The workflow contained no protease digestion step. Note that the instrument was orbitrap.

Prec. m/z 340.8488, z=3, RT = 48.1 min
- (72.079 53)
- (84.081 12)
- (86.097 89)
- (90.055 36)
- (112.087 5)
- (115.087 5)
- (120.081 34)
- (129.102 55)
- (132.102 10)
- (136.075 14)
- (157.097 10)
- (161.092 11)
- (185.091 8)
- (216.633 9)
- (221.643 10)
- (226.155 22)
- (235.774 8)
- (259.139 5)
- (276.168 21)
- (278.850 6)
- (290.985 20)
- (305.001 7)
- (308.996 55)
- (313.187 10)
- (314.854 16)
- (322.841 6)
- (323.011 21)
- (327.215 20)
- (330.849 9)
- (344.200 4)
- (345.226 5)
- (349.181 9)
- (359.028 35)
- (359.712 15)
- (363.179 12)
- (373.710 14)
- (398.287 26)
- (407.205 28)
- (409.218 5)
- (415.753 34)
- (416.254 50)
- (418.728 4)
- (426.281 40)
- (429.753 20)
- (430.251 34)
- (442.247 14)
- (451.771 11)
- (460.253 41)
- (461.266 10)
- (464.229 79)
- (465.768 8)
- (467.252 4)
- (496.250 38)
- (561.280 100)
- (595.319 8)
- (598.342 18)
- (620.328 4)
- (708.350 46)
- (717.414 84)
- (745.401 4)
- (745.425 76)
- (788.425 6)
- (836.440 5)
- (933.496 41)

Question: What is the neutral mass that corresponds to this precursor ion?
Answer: It comes to 1019.525 Da, via (m/z − 1.00728) × 3.

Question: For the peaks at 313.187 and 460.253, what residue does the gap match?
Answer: The separation is 147.066, consistent with phenylalanine (F) at residue mass 147.068.

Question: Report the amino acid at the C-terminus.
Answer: The residue is threonine (T).

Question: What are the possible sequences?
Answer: SPKFPGMRT
Confidence: 0.99

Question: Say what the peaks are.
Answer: immonium K-17 at 84.081, immonium R-17 at 112.087, immonium F at 120.081, b3^2 at 157.097, b2 at 185.091, y2-17 at 259.139, y2 at 276.168, b3 at 313.187, y3 at 407.205, y7^2 at 418.728, b4-18 at 442.247, b4 at 460.253, y4 at 464.229, y8^2 at 467.252, y5 at 561.280, y6 at 708.350, y7 at 836.440, y8 at 933.496